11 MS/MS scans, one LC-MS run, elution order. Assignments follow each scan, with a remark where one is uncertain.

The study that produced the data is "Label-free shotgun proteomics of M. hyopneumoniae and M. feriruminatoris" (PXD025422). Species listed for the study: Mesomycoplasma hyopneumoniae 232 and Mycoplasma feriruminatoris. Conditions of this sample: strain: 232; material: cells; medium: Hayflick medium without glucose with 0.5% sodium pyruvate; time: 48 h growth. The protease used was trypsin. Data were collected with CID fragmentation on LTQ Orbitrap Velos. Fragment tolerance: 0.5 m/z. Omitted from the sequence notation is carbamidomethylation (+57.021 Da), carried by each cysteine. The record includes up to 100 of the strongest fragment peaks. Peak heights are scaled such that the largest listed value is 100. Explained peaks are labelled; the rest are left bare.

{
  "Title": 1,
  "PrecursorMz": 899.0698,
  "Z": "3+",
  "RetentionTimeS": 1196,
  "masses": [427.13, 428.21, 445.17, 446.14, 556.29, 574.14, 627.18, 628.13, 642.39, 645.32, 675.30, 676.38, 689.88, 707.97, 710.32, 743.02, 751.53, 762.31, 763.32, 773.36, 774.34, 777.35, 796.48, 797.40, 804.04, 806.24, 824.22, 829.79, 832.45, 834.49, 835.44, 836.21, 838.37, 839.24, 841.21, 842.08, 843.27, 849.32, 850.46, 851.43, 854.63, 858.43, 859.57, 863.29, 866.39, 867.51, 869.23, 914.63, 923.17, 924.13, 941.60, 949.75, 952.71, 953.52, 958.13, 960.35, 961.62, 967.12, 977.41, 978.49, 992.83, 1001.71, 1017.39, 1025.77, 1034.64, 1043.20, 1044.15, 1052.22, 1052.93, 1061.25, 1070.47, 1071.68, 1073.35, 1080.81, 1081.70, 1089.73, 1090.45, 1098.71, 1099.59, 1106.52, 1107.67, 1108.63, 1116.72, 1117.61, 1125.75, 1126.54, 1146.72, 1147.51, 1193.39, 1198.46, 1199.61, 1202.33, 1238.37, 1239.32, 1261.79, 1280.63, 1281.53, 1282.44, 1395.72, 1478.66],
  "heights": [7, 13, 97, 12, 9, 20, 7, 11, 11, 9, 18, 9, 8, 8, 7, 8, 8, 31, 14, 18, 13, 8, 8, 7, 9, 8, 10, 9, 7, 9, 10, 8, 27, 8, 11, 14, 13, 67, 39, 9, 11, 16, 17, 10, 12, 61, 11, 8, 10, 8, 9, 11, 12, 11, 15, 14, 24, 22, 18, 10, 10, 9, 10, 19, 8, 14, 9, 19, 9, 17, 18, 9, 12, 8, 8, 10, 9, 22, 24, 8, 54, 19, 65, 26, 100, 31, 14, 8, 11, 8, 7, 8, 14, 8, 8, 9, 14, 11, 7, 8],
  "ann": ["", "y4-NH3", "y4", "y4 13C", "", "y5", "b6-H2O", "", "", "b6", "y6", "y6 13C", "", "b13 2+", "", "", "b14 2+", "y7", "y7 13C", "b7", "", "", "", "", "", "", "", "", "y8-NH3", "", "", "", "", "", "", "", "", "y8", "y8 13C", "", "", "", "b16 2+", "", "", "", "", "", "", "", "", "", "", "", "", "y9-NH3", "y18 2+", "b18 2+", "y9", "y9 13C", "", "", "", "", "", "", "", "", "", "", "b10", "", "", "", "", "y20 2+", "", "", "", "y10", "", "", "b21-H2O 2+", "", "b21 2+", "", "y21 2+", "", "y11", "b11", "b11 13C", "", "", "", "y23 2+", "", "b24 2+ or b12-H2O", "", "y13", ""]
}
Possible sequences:
  ATTENQKPAEQTDSSEQSSTEPKSN picked at isotope +1 (confidence 98%)
Modifications: none; Elemental formula: C106H172N32O50; Explained intensity: 47%; Protein match: Surface lipoprotein (p65, Q5ZZN0); Measured neutral mass: 2694.188 Da (M+1 peak); Residues whose order the peaks leave open: A1-T2, T3-E4, P8-E10, P22-N25

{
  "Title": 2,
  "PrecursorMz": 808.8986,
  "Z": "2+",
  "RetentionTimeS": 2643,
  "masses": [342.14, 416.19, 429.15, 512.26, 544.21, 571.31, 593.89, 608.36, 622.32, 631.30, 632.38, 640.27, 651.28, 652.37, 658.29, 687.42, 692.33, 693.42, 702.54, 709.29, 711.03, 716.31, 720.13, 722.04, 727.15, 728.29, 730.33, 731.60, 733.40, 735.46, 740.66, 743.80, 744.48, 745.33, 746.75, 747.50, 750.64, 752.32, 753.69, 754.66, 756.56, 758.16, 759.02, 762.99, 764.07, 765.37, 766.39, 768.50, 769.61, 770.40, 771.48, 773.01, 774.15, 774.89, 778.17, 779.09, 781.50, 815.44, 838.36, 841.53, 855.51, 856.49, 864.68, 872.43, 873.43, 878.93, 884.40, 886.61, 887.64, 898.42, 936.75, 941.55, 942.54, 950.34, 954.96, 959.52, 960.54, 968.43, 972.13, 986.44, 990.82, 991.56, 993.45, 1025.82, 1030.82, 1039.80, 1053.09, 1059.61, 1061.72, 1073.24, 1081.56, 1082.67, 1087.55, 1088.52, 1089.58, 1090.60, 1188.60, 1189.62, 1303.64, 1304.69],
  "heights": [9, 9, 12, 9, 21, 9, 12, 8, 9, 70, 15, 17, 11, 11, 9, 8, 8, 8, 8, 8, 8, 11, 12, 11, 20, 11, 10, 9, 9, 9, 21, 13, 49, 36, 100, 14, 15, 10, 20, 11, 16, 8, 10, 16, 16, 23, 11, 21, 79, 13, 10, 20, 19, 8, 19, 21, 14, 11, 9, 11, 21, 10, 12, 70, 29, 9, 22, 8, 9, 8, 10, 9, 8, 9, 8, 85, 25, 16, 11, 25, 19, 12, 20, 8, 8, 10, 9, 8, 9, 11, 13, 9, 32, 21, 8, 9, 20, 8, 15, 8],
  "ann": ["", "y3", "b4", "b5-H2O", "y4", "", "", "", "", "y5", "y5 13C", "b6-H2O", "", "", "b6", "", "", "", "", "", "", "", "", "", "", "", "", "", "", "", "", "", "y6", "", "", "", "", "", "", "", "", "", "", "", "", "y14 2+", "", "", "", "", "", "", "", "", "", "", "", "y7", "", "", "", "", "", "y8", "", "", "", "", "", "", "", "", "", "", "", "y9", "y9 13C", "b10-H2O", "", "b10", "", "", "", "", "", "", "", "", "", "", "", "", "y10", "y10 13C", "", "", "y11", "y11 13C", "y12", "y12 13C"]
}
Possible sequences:
  SPEN[+0.9840]TQSGALSQQIR (confidence 95%)
Modifications: deamidation on N4; Elemental formula: C65H109N21O27; Explained intensity: 34%; Protein match: Large ribosomal subunit protein uL22 (rplV, Q601K9); Measured neutral mass: 1615.783 Da; Residues whose order the peaks leave open: P2-E3, Q13-R15

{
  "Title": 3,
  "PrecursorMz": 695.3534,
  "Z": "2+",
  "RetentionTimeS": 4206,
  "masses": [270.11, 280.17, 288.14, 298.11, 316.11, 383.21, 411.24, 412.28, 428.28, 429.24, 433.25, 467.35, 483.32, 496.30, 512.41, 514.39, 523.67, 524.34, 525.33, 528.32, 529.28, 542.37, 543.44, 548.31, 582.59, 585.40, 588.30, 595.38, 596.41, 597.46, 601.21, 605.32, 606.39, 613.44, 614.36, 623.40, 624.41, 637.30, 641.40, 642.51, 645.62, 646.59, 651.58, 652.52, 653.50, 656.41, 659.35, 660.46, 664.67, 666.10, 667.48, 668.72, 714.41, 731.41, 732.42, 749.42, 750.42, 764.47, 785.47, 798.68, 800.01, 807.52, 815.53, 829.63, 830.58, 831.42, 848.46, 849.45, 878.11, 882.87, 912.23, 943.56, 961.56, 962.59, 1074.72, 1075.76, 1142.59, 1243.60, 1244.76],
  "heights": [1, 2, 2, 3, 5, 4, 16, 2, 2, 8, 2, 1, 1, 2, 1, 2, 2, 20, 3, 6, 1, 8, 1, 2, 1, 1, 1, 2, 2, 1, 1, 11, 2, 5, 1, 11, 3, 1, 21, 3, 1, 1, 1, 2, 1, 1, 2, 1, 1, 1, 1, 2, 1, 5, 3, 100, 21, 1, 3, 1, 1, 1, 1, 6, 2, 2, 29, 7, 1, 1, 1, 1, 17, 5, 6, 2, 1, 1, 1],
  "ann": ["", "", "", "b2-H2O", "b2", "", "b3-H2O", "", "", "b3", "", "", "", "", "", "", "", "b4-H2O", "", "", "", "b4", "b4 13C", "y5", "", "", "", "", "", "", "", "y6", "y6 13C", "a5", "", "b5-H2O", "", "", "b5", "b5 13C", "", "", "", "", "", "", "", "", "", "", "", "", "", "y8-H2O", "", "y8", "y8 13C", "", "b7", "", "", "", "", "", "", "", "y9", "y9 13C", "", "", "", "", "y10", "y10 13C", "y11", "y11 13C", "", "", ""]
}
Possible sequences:
  EWILVGSGN[+0.9840]NATK (confidence 80%)
  EWILVGSGNN[+0.9840]ATK (confidence 20%)
Protein match: PB1 domain-containing protein (mhp683, Q5ZZM4); Measured neutral mass: 1388.692 Da

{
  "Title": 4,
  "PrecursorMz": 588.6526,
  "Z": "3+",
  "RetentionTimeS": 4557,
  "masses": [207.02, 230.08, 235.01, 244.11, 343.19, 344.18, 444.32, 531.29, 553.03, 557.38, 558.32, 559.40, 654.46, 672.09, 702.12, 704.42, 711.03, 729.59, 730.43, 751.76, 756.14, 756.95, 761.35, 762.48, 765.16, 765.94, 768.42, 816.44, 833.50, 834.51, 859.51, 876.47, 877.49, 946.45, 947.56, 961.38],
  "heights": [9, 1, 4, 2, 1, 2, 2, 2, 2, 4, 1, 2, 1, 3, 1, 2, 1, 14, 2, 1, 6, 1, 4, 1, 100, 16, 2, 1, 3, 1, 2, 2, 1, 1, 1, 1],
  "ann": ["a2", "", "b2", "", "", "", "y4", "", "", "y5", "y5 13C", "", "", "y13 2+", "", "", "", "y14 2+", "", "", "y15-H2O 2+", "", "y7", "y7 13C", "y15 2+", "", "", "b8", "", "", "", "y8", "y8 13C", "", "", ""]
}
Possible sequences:
  SFADKPGLADGFITVPK picked at isotope +1 (confidence 99%)
Modifications: none; Elemental formula: C82H127N19O24; Explained intensity: 76%; Protein match: Membrane lipoprotein (mhp640, Q5ZZR7); Measured neutral mass: 1762.936 Da (M+1 peak); Residues whose order the peaks leave open: S1-F2, K5-L8, G11-F12, T14-K17

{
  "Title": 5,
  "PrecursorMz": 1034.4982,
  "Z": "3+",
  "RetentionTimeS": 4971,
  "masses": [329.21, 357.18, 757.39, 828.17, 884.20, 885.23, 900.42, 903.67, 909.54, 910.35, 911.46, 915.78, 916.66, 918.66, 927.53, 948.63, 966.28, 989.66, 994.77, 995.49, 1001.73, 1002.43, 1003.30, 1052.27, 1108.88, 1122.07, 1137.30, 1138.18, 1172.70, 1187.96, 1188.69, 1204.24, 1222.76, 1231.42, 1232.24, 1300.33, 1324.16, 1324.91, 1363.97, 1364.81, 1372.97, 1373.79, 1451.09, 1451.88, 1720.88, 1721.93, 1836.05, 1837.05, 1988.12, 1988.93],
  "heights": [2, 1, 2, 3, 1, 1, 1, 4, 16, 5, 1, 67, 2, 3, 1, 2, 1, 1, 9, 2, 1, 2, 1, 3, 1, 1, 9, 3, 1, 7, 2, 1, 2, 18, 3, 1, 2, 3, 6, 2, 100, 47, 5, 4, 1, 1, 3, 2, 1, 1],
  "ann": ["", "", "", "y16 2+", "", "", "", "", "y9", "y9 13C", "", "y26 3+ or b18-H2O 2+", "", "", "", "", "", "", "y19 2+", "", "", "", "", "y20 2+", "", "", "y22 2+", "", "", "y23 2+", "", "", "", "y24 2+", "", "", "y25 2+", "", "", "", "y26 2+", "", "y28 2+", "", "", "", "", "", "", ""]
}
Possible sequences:
  SIGVPWSTGLDGYIGSEQTKDGTSSSSQQK picked at isotope +1 (confidence 50%)
  SIGVPWSTGLDGYIGSEQTKDGTSSSSQQ[+0.9840]K (confidence 15%)
  SIGVPWSTGLDGYIGSEQTKDGTSSSSQ[+0.9840]QK (confidence 15%)
  SIGVPWSTGLDGYIGSEQ[+0.9840]TKDGTSSSSQQK (confidence 10%)
Protein match: Uncharacterized protein (mhp493, Q600G2); Measured neutral mass: 3100.473 Da (M+1 peak)

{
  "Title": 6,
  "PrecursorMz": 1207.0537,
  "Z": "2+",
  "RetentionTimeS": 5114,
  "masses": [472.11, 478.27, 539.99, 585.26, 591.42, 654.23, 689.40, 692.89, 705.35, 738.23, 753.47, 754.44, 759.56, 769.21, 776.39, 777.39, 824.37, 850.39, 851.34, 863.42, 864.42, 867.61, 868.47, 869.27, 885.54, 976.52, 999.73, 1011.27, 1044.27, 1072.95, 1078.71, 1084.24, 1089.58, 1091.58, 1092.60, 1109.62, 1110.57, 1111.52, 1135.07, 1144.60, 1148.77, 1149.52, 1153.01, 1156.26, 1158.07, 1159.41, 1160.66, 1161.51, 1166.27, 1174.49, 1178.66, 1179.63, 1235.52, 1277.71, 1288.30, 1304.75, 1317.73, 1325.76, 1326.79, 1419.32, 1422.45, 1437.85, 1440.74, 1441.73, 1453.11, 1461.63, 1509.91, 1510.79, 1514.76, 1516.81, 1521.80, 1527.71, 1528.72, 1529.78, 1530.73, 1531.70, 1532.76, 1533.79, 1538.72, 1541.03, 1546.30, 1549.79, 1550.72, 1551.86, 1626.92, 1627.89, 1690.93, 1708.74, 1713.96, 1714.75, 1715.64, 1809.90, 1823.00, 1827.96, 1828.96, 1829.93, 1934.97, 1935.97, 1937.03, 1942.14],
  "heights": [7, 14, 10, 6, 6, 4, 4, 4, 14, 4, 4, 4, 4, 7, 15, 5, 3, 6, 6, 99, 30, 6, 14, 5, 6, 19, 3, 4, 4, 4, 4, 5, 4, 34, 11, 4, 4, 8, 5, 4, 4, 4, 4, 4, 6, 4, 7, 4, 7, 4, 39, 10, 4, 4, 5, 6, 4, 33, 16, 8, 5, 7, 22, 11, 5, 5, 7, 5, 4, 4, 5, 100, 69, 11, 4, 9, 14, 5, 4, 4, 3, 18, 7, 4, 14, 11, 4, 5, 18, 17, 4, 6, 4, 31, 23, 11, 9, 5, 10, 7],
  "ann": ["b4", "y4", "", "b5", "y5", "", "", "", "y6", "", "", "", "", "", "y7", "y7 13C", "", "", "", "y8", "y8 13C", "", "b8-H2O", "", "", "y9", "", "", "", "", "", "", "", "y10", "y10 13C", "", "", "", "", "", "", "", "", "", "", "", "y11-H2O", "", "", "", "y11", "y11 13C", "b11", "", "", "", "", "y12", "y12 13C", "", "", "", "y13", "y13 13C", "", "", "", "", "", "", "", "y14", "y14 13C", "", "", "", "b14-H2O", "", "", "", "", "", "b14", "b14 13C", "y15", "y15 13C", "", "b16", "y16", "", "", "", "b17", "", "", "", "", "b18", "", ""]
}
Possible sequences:
  IDENIN[+0.9840]SVSDFSDISANLSEDK (confidence 80%)
  IDEN[+0.9840]INSVSDFSDISANLSEDK (confidence 5%)
Protein match: DNA polymerase III subunit gamma/tau (dnaX, Q601S8); Measured neutral mass: 2412.093 Da

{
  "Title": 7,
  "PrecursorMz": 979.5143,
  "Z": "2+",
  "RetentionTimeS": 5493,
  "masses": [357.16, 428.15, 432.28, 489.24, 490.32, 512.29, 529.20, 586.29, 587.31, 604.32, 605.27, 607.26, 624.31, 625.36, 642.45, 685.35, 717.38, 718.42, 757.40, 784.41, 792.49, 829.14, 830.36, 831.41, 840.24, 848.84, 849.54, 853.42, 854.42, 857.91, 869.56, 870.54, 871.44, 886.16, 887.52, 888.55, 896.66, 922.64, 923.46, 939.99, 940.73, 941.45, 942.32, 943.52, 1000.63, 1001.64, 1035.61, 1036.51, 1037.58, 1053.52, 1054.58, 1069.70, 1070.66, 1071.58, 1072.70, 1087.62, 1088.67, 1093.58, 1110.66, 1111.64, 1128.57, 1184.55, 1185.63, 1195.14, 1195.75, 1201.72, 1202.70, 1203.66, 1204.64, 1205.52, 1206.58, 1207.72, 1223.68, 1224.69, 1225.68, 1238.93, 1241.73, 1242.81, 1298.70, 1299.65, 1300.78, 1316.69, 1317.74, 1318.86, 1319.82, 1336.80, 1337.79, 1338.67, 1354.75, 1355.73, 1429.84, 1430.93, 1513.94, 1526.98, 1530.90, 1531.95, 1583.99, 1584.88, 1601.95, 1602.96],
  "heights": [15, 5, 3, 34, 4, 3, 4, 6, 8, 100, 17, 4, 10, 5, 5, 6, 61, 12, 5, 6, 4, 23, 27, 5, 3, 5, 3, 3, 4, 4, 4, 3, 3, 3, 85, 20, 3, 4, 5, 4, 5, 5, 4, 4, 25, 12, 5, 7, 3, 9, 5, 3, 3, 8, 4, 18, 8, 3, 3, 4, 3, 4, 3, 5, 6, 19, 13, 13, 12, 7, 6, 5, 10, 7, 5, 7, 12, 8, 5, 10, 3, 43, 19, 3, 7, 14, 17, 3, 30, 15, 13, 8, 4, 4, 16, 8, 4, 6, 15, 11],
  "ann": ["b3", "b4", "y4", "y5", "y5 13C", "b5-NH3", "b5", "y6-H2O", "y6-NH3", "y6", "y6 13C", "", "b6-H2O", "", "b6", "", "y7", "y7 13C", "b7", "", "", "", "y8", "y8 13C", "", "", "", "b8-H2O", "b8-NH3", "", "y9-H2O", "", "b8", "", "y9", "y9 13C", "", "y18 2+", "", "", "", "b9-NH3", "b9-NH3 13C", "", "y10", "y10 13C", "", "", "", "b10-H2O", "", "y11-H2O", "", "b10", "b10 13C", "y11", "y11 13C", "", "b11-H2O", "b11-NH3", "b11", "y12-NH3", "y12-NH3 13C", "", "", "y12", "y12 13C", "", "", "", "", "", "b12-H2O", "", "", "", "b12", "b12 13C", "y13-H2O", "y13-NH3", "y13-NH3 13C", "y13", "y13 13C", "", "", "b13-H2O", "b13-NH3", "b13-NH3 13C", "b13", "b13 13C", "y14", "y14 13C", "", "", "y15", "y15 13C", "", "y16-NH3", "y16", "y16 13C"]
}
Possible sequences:
  NEIATLDNSLGLIN[+0.9840]GGSLR (confidence 95%)
Modifications: deamidation on N14; Elemental formula: C82H140N24O31; Explained intensity: 80%; Protein match: 5'-nucleotidase (ushA, Q5ZZQ6); Measured neutral mass: 1957.014 Da; Residues whose order the peaks leave open: E2-I3, G16-R19

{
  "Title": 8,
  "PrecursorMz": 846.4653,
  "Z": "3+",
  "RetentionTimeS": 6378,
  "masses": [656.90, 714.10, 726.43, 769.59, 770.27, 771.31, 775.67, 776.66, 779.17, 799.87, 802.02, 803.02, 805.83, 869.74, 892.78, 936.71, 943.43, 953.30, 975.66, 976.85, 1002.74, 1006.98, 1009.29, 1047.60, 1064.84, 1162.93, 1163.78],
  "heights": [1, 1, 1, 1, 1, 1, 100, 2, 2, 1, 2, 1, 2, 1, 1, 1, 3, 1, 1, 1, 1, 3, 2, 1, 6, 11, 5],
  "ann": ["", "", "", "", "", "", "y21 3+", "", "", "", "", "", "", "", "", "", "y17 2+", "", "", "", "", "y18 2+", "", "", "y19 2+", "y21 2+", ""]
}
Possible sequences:
  LVPVDQFVVNLETDLKPGQAPEK picked at isotope +1 (confidence 85%)
Modifications: none; Elemental formula: C115H186N28O36; Explained intensity: 78%; Protein match: P146 adhesin like-protein, p97 paralog (p146, Q5ZZM3); Measured neutral mass: 2536.374 Da (M+1 peak); Residues whose order the peaks leave open: L1-V2, P3-V4, F7-K23

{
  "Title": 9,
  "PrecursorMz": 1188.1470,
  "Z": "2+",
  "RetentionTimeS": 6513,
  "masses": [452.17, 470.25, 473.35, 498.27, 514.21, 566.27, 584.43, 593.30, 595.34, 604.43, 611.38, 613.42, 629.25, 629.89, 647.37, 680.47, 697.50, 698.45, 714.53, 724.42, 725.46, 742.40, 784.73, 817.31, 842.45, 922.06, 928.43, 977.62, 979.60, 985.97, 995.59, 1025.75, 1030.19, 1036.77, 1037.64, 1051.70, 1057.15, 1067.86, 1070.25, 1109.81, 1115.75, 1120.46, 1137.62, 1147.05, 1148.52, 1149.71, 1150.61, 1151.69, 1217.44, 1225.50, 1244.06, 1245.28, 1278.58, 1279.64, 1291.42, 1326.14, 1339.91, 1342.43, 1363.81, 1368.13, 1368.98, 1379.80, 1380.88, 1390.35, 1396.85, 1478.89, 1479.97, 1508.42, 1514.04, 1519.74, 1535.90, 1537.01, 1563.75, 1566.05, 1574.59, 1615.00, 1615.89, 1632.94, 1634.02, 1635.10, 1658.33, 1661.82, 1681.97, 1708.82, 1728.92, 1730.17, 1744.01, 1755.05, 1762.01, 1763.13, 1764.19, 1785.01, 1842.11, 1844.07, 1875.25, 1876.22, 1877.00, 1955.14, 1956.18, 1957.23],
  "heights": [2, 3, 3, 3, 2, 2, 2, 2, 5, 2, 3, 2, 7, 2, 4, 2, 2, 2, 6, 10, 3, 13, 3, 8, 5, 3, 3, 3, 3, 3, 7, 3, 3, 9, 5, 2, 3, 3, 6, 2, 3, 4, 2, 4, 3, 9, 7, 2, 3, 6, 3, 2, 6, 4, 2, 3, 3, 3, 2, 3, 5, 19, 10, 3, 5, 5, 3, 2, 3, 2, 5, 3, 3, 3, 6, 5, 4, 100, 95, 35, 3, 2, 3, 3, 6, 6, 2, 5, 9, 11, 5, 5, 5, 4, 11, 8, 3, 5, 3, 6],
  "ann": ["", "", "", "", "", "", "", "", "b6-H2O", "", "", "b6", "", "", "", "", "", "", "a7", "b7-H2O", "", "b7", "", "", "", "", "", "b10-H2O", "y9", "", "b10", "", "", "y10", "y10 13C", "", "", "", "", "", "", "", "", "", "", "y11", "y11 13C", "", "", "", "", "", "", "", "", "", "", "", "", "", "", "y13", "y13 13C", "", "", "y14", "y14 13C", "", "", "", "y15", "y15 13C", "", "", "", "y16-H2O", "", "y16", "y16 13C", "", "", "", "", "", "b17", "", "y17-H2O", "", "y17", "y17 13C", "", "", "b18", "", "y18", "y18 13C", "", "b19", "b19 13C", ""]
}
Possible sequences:
  GTDIILEPGVTELGGLYILGTDK picked at isotope +1 (confidence 99%)
Modifications: none; Elemental formula: C107H176N24O36; Explained intensity: 59%; Protein match: Protein translocase subunit SecA (secA, Q601A7); Measured neutral mass: 2374.279 Da (M+1 peak); Residues whose order the peaks leave open: G1-I5, T11-E12, G15-Y17, G20-K23

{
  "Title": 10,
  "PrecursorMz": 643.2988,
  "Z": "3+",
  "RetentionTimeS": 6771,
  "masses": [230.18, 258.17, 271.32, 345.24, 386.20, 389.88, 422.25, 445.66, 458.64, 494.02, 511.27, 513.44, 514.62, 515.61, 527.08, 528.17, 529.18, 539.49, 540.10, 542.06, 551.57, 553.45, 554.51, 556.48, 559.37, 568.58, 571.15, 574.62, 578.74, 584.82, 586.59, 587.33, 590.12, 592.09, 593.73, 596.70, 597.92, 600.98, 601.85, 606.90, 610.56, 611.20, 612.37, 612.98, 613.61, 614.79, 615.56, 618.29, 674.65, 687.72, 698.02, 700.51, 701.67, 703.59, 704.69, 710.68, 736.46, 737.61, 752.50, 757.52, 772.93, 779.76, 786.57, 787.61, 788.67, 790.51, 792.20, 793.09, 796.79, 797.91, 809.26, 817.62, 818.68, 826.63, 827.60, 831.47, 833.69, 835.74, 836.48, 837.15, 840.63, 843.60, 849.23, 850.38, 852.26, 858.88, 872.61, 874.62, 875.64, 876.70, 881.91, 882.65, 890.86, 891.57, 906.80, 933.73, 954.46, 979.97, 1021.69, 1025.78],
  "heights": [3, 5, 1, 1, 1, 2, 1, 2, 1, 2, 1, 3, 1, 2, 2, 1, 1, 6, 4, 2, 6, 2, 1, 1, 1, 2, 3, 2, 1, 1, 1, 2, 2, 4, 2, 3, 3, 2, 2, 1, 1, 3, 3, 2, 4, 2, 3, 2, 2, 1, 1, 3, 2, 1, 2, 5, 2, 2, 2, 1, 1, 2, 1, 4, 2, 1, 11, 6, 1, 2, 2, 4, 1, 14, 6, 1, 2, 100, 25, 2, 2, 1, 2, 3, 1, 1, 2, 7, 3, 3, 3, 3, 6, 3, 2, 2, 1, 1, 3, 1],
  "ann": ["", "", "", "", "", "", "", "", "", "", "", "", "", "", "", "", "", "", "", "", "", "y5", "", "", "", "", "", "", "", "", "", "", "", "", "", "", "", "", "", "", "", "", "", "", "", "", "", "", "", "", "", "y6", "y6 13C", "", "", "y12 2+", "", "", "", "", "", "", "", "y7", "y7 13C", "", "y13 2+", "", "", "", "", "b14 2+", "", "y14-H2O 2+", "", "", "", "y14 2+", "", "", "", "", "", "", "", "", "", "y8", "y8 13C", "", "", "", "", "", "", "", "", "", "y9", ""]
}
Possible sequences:
  AWSYNHFFSSFMGAFK picked at isotope +1 (confidence 85%)
Modifications: none; Elemental formula: C94H119N21O22S; Explained intensity: 43%; Protein match: Ribonucleoside-diphosphate reductase (nrdE, Q601P3); Measured neutral mass: 1926.875 Da (M+1 peak); Residues whose order the peaks leave open: A1-W2, N5-F7, M12-A14, F15-K16

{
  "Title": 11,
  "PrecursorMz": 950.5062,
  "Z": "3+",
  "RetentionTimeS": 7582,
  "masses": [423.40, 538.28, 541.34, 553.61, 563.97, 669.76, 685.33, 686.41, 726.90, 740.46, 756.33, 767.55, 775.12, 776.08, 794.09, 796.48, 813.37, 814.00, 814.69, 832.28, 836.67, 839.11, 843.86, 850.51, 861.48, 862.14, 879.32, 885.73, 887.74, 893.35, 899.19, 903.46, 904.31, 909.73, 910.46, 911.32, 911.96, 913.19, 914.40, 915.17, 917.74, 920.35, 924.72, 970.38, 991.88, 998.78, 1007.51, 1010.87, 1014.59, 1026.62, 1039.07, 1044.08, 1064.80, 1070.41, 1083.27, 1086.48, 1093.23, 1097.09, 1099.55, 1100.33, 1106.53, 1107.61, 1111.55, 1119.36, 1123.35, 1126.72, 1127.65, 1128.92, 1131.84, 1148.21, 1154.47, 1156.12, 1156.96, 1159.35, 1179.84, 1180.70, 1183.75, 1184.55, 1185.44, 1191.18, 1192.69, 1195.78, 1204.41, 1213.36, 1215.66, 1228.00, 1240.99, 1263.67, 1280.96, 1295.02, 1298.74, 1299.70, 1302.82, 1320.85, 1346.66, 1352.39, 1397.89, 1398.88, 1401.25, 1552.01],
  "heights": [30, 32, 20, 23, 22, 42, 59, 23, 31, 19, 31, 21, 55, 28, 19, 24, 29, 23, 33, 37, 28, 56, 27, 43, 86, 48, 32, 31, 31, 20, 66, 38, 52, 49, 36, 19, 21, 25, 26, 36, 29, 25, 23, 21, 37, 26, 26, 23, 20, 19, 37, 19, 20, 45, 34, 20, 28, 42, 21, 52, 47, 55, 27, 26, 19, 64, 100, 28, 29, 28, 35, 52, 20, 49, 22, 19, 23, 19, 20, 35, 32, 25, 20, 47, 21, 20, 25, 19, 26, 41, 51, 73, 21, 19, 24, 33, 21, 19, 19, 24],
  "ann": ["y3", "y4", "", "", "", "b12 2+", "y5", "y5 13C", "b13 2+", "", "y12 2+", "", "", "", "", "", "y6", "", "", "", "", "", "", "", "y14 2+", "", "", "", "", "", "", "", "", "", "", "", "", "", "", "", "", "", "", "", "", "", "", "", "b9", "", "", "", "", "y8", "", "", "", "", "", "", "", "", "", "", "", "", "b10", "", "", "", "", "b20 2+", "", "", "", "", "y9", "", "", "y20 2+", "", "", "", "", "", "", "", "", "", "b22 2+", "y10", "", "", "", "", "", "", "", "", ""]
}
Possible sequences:
  KIEPNFGLN[+0.9840]LPNLVDLEQQFDYLK picked at isotope +1 (confidence 55%)
  KIEPN[+0.9840]FGLNLPNLVDLEQQFDYLK picked at isotope +1 (confidence 20%)
  KIEPNFGLNLPNLVDLEQQFDYLK picked at isotope +2 (confidence 10%)
Protein match: Alanine--tRNA ligase (alaS, Q601M2); Measured neutral mass: 2848.497 Da (M+1 peak)